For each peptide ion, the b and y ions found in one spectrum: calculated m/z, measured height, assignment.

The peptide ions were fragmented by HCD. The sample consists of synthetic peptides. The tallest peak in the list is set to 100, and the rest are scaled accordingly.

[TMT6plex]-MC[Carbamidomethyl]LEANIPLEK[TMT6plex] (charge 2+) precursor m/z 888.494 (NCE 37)
361.211 (21) (b1),
376.276 (44) (y1),
505.318 (17) (y2),
521.241 (27) (b2),
618.402 (5) (y3),
628.377 (2) (y9^2),
634.325 (14) (b3),
715.455 (100) (y4),
763.368 (35) (b4),
828.539 (11) (y5),
834.405 (25) (b5),
942.582 (6) (y6),
948.448 (69) (b6),
1013.619 (10) (y7),
1061.532 (27) (b7),
1142.662 (6) (y8),
1158.585 (1) (b8),
1255.746 (2) (y9),
1271.669 (2) (b9),
1400.712 (2) (b10),
1415.777 (3) (y10)

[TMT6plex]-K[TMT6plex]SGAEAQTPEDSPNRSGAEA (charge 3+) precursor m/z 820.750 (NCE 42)
219.098 (1) (y2),
294.218 (4) (b1^2),
337.734 (4) (b2^2),
366.244 (11) (b3^2),
401.763 (18) (b4^2),
466.284 (100) (b5^2),
501.803 (44) (b6^2),
565.832 (58) (b7^2),
587.428 (13) (b1),
590.289 (4) (y6),
615.273 (2) (y12^2),
616.356 (10) (b8^2),
674.460 (3) (b2),
704.332 (2) (y7),
729.404 (1) (b10^2),
731.482 (5) (b3),
786.917 (2) (b11^2),
801.385 (18) (y8),
802.519 (7) (b4),
888.417 (61) (y9),
931.561 (19) (b5),
1002.598 (12) (b6),
1130.657 (9) (b7),
1132.487 (7) (y11),
1229.539 (25) (y12),
1330.587 (3) (y13)

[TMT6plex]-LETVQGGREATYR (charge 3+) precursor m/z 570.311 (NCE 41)
175.119 (87) (y1),
338.182 (12) (y2),
343.254 (26) (b1),
398.209 (4) (y6^2),
426.720 (2) (y7^2),
439.230 (12) (y3),
455.230 (6) (y8^2),
472.297 (64) (b2),
510.267 (32) (y4),
519.260 (5) (y9^2),
535.811 (11) (b8^2),
568.794 (5) (y10^2),
573.345 (100) (b3),
600.333 (10) (b9^2),
619.318 (22) (y11^2),
635.851 (9) (b10^2),
639.310 (29) (y5),
672.413 (43) (b4),
683.839 (18) (y12^2),
686.375 (16) (b11^2),
767.907 (17) (b12^2),
800.472 (9) (b5),
909.454 (3) (y8),
914.514 (4) (b7),
1037.512 (3) (y9),
1136.581 (1) (y10)

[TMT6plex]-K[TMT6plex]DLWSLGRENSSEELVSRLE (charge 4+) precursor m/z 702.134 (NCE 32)
148.060 (8) (y1),
261.145 (9) (y2),
294.218 (8) (b1^2),
351.731 (100) (b2^2),
408.273 (27) (b3^2),
417.246 (3) (y3),
472.291 (6) (b8^3),
501.313 (20) (b4^2),
504.278 (15) (y4),
515.305 (4) (b9^3),
544.829 (8) (b5^2),
553.319 (2) (b10^3),
582.330 (4) (b11^3),
601.371 (11) (b6^2),
603.346 (19) (y5),
611.340 (9) (b12^3),
654.355 (20) (b13^3),
697.369 (52) (b14^3),
716.430 (21) (y6),
735.063 (30) (b15^3),
768.086 (9) (b16^3),
797.097 (6) (b17^3),
802.897 (3) (y14^2),
845.473 (12) (y7),
859.439 (9) (y15^2),
902.955 (18) (y16^2),
995.995 (16) (y17^2),
1045.550 (8) (b14^2),
1052.537 (30) (y18^2),
1061.547 (7) (y9),
1102.092 (3) (b15^2),
1110.051 (4) (y19^2)

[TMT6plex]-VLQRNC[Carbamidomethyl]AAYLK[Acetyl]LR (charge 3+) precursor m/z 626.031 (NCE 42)
175.119 (100) (y1),
288.203 (21) (y2),
329.239 (44) (b1),
363.745 (15) (b4^2),
442.323 (32) (b2),
458.309 (21) (y3),
536.300 (11) (b7^2),
570.381 (21) (b3),
571.393 (37) (y4),
571.819 (41) (b8^2),
653.350 (29) (b9^2),
653.856 (64) (y10^2),
709.892 (16) (b10^2),
734.456 (28) (y5),
805.493 (36) (y6),
851.487 (12) (b12^2),
876.530 (22) (y7),
1036.561 (9) (y8),
1150.604 (9) (y9)